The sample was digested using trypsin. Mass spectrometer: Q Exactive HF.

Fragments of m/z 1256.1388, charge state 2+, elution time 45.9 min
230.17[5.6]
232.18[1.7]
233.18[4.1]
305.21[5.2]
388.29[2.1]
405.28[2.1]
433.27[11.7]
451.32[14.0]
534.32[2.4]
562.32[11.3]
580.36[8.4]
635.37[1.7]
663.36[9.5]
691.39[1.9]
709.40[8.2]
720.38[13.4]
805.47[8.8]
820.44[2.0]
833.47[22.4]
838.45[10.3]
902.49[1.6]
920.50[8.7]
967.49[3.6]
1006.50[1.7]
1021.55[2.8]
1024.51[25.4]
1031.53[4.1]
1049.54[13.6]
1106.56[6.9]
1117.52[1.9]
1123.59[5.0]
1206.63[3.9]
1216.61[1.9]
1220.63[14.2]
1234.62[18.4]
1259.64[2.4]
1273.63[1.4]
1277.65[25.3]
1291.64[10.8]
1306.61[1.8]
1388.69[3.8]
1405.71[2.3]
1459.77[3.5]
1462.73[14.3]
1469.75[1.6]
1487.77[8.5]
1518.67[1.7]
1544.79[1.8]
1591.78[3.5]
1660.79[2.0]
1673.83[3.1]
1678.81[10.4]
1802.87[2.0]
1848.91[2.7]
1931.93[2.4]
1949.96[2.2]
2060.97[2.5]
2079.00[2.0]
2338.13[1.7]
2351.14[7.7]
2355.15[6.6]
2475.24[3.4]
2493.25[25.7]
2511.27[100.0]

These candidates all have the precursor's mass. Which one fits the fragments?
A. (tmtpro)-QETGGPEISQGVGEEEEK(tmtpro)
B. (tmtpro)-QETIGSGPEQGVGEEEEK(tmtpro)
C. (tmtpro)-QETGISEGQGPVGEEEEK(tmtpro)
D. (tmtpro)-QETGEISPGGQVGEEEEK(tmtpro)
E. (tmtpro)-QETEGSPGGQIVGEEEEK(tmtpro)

C fits best. The b and y ion matches total 21 for A, 24 for B, 33 for C, 23 for D and 20 for E.

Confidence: very strong
Fragment assignments: 2511.27 is p+, 1024.51 is y6+, 1277.65 is y9+, 833.47 is b5+, 1234.62 is b9+, 1462.73 is y11+, 1220.63 is y8+, 451.32 is y1+, 1049.54 is b7+, 720.38 is b4+, 433.27 is b1+, 562.32 is b2+, 1291.64 is b10+, 1678.81 is y13+, 838.45 is y4+, 663.36 is b3+, 805.47 is a5+, 920.50 is b6+, 1487.77 is b12+, 580.36 is y2+, 709.40 is y3+, 1106.56 is b8+, 305.21 is cleaved tag, 1123.59 is y7+, 1031.53 is b7-H2O+, 1206.63 is a9+, 1388.69 is b11+, 967.49 is y5+, 1591.78 is y12+, 1459.77 is a12+, 1673.83 is b14+, 1021.55 is a7+, 1848.91 is y15+, 2060.97 is b17+, 1259.64 is y9-H2O+, 1931.93 is b16+, 534.32 is a2+, 1405.71 is y10+, 1949.96 is y16+, 405.28 is a1+, 1802.87 is b15+, 820.44 is y4-H2O+, 2079.00 is y17+, 1660.79 is y13-H2O+, 691.39 is y3-H2O+, 1216.61 is b9-H2O+, 1544.79 is b13+, 1006.50 is y6-H2O+, 635.37 is a3+, 902.49 is b6-H2O+, 1469.75 is b12-H2O+, 1273.63 is b10-H2O+